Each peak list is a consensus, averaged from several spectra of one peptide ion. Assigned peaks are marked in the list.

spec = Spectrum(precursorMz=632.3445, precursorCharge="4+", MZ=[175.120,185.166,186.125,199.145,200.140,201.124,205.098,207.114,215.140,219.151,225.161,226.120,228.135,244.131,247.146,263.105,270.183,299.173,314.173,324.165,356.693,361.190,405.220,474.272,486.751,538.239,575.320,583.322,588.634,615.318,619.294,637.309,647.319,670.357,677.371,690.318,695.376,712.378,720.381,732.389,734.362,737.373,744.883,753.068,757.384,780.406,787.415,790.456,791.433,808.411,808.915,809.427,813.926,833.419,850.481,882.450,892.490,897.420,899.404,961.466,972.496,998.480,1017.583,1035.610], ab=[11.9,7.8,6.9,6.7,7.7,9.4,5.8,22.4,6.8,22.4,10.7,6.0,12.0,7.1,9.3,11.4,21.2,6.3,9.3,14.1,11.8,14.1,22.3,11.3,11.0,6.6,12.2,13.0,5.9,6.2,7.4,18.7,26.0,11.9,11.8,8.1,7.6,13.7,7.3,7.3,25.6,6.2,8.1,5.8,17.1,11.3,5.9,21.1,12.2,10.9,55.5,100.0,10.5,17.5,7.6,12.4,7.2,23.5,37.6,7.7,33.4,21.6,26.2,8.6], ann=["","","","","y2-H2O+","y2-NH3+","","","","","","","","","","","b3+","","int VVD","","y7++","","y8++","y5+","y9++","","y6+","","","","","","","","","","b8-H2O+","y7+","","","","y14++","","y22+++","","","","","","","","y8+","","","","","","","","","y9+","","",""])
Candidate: VAVVDATGKLVATDTIYPHTGQAAK, 90%
Mods: none; Molecular formula: C112H184N30O36; Monoisotopic mass: 2525.3490 Da; Backbone bonds with an ion: 7 of 24; Source protein: Protein YhgF (yhgF, P46837); Residues: 342-366

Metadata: Sample from Escherichia coli. Fragmented by HCD.